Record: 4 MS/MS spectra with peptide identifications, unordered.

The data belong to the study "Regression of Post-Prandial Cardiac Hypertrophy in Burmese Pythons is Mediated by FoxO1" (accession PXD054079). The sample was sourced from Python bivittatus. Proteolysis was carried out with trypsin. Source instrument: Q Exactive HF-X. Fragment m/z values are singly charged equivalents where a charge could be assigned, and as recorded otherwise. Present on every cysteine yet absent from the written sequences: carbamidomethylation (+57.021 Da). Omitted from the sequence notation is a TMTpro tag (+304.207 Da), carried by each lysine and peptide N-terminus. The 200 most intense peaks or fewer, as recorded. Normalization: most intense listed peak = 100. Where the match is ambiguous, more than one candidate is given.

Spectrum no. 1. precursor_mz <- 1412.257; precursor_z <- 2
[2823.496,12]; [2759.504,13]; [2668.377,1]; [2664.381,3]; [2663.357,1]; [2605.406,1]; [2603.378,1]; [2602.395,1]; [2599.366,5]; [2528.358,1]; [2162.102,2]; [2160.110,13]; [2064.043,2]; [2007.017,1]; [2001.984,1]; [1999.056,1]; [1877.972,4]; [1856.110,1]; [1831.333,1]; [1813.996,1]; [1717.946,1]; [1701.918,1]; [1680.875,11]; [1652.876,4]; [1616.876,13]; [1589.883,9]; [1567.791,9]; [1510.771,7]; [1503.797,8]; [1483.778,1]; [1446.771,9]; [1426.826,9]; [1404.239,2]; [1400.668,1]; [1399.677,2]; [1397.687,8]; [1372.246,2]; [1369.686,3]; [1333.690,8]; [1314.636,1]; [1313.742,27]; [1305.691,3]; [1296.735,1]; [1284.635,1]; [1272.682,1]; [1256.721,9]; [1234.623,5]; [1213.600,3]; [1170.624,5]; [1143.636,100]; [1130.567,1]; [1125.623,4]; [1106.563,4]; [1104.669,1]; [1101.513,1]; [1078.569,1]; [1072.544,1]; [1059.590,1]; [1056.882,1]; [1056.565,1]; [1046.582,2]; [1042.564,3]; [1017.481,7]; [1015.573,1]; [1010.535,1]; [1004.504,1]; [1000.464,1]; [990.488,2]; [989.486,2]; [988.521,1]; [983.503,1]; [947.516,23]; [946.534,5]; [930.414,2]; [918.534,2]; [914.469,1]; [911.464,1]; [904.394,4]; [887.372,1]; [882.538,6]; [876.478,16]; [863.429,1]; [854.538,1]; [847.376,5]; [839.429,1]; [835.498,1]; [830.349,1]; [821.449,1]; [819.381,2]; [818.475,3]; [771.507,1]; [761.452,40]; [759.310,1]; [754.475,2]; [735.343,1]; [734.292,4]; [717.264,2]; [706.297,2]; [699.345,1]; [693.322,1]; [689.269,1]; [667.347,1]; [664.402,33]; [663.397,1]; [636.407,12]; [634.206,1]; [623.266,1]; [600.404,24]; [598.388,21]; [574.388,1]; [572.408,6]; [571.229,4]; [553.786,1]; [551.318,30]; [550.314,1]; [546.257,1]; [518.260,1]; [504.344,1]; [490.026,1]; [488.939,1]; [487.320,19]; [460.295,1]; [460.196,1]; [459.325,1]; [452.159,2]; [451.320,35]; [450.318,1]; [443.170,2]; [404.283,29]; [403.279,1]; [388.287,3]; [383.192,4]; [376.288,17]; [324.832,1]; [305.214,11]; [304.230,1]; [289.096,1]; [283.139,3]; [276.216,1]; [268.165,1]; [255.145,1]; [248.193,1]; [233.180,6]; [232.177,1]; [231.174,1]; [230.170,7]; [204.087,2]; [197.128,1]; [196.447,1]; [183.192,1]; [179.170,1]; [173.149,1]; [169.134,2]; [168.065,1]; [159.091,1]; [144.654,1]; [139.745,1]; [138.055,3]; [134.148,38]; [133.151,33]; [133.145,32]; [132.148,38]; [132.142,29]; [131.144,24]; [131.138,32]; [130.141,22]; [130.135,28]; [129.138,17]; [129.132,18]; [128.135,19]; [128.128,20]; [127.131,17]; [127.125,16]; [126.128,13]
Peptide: VM(ox)LPGQCQYLGLPVADYFK
Estimated confidence: very high, 99%
Calculated mass: 2822.4996 Da
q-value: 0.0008
From protein: ERI1 exoribonuclease 3-like (LOC103066390, A0A9F2R6G6)
Matched peaks: 451.320 (y1), 598.388 (y2), 876.478 (y4), 947.516 (y5), 1046.582 (y6), 1143.636 (y7), 1256.721 (y8), 1313.742 (y9), 1426.826 (y10), 1589.883 (y11), 1717.946 (y12), 1877.972 (y13), 2160.110 (y16), 404.283 (b1), 551.318 (b2), 664.402 (b3), 761.452 (b4), 818.475 (b5), 946.534 (b6), 1106.563 (b7), 1234.623 (b8), 1397.687 (b9), 1510.771 (b10), 1567.791 (b11), 1680.875 (b12), 1125.623 (y7-18), 487.320 (b2-64), 600.404 (b3-64), 754.475 (b5-64), 882.538 (b6-64), 1042.564 (b7-64), 1170.624 (b8-64), 1333.690 (b9-64), 1446.771 (b10-64), 1503.797 (b11-64), 1616.876 (b12-64), 1999.056 (b16-64), 2162.102 (b17-64), 376.288 (a1), 636.407 (a3), 918.534 (a6), 1078.569 (a7), 1369.686 (a9), 1652.876 (a12), 2823.496 (prec), 169.134 (internal PV-28), 197.128 (internal PV), 268.165 (internal LPG), 283.139 (internal PGQ), 289.096 (internal QC), 383.192 (internal PVAD), 443.170 (internal PGQC), 452.159 (internal CQY), 546.257 (internal PVADY), 571.229 (internal PGQCQ), 693.322 (internal PVADYF), 734.292 (internal PGQCQY), 305.214 (cleaved tag), 126.128 (reporter), 127.125 (reporter), 127.131 (reporter), 128.128 (reporter), 128.135 (reporter), 129.132 (reporter), 129.138 (reporter), 130.135 (reporter), 130.141 (reporter), 131.138 (reporter), 131.144 (reporter), 132.142 (reporter), 132.148 (reporter), 133.145 (reporter), 133.151 (reporter), 134.148 (reporter)

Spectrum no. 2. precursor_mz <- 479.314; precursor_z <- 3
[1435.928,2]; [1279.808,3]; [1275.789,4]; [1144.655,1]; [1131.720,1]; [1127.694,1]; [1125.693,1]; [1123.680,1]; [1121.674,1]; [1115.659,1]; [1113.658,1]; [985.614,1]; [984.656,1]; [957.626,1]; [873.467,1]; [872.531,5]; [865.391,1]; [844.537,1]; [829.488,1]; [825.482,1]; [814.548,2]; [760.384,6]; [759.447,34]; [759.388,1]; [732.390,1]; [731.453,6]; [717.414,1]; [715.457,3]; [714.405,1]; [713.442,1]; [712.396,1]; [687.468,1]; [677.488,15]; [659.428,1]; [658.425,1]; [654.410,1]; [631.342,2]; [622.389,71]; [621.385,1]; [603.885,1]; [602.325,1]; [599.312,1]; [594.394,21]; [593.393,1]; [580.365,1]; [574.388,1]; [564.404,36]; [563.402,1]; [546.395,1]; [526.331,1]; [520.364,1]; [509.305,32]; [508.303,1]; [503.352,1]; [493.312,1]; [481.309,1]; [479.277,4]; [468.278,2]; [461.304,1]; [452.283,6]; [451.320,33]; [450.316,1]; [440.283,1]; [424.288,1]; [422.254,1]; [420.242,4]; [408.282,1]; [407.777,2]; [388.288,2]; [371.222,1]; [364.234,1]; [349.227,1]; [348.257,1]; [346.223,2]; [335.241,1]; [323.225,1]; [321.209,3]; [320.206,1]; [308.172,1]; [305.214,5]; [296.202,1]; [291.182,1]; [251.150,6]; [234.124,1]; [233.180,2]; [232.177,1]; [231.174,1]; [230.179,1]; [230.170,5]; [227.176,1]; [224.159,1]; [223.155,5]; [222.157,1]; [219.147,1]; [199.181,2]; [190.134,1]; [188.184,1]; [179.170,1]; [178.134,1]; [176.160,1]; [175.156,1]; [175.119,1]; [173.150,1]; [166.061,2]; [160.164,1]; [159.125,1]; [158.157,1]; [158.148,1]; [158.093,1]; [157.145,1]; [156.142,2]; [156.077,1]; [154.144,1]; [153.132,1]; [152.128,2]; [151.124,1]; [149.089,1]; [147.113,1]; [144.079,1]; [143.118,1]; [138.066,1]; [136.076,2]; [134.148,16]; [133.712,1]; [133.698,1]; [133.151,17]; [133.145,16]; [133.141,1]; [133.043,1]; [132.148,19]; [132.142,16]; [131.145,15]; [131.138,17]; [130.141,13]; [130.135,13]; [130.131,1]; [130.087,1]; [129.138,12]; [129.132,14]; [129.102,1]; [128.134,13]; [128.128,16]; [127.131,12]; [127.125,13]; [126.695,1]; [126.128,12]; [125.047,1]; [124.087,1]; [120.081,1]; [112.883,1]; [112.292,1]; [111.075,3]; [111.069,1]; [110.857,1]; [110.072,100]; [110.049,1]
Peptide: FGIHLLK
Estimated confidence: very high, 99%
Calculated mass: 1434.9208 Da
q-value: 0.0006
From protein: PRKCA-binding protein (PICK1, A0A9F5J663)
Matched peaks: 451.320 (y1), 564.404 (y2), 677.488 (y3), 814.548 (y4), 407.777 (y4^2+), 984.656 (y6), 452.283 (b1), 509.305 (b2), 622.389 (b3), 759.447 (b4), 872.531 (b5), 985.614 (b6), 493.312 (b6^2+), 546.395 (y2-18), 371.222 (b4-18^2+), 424.288 (a1), 481.309 (a2), 594.394 (a3), 731.453 (a4), 844.537 (a5), 957.626 (a6), 1435.928 (prec), 199.181 (internal LL-28), 223.155 (internal IH-28), 227.176 (internal LL), 251.150 (internal IH), 308.172 (internal GIH), 364.234 (internal IHL), 110.072 (H immonium), 120.081 (F immonium), 305.214 (cleaved tag), 126.128 (reporter), 127.125 (reporter), 127.131 (reporter), 128.128 (reporter), 128.134 (reporter), 129.132 (reporter), 129.138 (reporter), 130.131 (reporter), 130.135 (reporter), 130.141 (reporter), 131.138 (reporter), 131.145 (reporter), 132.142 (reporter), 132.148 (reporter), 133.141 (reporter), 133.145 (reporter), 133.151 (reporter), 134.148 (reporter), 111.075 (H immonium isotope), 224.159 (internal IH-28 isotope), 408.282 (y4^2+ isotope)

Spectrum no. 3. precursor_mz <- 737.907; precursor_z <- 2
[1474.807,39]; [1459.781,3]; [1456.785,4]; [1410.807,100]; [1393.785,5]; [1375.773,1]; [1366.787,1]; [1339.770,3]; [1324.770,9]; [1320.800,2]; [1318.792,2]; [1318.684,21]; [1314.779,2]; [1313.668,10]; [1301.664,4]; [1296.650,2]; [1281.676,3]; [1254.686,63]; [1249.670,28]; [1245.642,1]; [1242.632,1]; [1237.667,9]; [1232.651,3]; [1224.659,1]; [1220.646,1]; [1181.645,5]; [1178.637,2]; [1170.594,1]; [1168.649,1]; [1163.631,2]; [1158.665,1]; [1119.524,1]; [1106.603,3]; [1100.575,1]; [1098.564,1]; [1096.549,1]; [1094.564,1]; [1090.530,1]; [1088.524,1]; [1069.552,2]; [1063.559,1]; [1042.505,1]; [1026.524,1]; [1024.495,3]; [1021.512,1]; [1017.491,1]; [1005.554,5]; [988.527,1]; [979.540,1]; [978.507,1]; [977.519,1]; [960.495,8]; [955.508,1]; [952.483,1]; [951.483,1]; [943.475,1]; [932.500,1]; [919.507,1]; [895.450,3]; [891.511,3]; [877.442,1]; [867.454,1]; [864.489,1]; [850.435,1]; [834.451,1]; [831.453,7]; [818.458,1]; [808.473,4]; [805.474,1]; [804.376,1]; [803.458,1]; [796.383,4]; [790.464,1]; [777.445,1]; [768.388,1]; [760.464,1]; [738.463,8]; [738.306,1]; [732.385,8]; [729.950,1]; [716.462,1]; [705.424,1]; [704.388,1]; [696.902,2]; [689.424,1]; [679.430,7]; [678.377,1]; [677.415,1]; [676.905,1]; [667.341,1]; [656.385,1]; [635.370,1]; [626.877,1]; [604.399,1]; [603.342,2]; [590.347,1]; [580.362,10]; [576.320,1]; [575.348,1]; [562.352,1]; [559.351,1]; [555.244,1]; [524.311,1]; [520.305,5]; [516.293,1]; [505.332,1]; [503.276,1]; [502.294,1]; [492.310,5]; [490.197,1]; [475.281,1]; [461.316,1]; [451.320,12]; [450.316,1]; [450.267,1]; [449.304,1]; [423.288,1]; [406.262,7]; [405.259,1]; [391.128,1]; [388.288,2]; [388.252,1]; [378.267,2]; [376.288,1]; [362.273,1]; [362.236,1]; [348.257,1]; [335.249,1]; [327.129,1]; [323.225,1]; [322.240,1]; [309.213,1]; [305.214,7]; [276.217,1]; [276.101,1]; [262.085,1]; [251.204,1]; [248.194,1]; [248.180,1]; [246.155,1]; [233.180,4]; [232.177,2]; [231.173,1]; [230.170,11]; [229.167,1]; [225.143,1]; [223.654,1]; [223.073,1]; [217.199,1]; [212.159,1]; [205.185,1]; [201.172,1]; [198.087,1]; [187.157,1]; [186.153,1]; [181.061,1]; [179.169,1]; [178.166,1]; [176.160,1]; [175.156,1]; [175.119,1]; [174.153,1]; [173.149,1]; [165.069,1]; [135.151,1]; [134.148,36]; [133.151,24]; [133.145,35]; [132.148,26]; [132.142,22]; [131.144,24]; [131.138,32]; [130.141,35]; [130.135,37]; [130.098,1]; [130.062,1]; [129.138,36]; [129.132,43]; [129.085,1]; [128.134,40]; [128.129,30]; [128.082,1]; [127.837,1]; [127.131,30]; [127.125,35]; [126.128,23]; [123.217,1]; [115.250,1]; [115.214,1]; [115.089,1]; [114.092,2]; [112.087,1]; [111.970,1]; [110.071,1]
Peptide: TNM(ox)EVEK
Estimated confidence: high, 90%
Calculated mass: 1473.7994 Da
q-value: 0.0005
From protein: Titin (TTN, A0A9F5I8Y1)
Matched peaks: 451.320 (y1), 580.362 (y2), 679.430 (y3), 808.473 (y4), 955.508 (y5), 1069.552 (y6), 406.262 (b1), 520.305 (b2), 667.341 (b3), 796.383 (b4), 895.450 (b5), 1024.495 (b6), 562.352 (y2-18), 790.464 (y4-18), 891.511 (y5-64), 1005.554 (y6-64), 502.294 (b2-18), 503.276 (b2-17), 603.342 (b3-64), 732.385 (b4-64), 831.453 (b5-64), 877.442 (b5-18), 960.495 (b6-64), 378.267 (a1), 492.310 (a2), 768.388 (a4), 867.454 (a5), 1474.807 (prec), 305.214 (cleaved tag), 126.128 (reporter), 127.125 (reporter), 127.131 (reporter), 128.129 (reporter), 128.134 (reporter), 129.132 (reporter), 129.138 (reporter), 130.135 (reporter), 130.141 (reporter), 131.138 (reporter), 131.144 (reporter), 132.142 (reporter), 132.148 (reporter), 133.145 (reporter), 133.151 (reporter), 134.148 (reporter), 135.151 (reporter)

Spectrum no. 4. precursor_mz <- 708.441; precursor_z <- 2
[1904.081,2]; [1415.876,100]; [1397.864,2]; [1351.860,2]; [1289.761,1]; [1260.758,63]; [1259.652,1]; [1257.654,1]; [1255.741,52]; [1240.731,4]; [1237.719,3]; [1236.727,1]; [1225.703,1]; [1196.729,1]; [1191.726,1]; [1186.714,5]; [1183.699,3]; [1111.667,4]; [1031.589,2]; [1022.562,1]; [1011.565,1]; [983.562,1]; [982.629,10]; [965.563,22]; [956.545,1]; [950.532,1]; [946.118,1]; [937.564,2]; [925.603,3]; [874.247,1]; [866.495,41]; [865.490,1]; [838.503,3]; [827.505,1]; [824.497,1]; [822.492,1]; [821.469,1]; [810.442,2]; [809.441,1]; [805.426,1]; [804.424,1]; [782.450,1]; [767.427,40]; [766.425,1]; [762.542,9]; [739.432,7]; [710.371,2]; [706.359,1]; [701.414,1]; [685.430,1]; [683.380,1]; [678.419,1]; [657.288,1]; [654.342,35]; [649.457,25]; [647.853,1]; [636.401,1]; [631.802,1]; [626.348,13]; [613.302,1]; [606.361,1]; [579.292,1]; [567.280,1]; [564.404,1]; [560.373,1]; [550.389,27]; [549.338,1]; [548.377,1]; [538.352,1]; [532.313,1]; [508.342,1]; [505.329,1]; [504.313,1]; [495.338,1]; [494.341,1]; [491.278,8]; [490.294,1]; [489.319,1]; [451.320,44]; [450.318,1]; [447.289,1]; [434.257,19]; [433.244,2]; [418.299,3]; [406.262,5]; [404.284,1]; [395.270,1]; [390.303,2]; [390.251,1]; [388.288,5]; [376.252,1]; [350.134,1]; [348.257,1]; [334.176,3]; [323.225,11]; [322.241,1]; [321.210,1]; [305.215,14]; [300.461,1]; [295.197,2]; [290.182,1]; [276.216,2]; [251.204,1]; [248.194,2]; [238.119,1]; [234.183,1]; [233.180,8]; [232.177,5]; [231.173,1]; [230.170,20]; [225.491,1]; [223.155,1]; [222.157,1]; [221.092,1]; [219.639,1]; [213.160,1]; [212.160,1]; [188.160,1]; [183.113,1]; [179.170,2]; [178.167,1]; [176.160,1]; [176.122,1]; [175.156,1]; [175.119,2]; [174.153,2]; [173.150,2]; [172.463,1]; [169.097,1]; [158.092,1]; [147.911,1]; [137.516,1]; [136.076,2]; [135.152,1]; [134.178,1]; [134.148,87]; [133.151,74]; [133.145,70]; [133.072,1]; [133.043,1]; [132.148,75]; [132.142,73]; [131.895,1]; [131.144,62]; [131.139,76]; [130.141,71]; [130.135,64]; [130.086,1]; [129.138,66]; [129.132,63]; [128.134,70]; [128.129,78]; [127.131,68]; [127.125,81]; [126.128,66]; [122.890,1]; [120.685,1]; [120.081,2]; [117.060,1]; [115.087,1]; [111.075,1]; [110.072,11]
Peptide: EGYIVVK
Estimated confidence: very high, 99%
Calculated mass: 1414.8681 Da
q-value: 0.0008
From protein: Enhancer of mRNA-decapping protein 4 (EDC4, A0A9F2MW01)
Matched peaks: 451.320 (y1), 550.389 (y2), 649.457 (y3), 762.542 (y4), 925.603 (y5), 982.629 (y6), 434.257 (b1), 491.278 (b2), 654.342 (b3), 767.427 (b4), 866.495 (b5), 965.563 (b6), 406.262 (a1), 626.348 (a3), 739.432 (a4), 838.503 (a5), 937.564 (a6), 1415.876 (prec), 213.160 (internal IV), 221.092 (internal GY), 334.176 (internal GYI), 433.244 (internal GYIV), 136.076 (Y immonium), 305.215 (cleaved tag), 126.128 (reporter), 127.125 (reporter), 127.131 (reporter), 128.129 (reporter), 128.134 (reporter), 129.132 (reporter), 129.138 (reporter), 130.135 (reporter), 130.141 (reporter), 131.139 (reporter), 131.144 (reporter), 132.142 (reporter), 132.148 (reporter), 133.145 (reporter), 133.151 (reporter), 134.148 (reporter), 135.152 (reporter)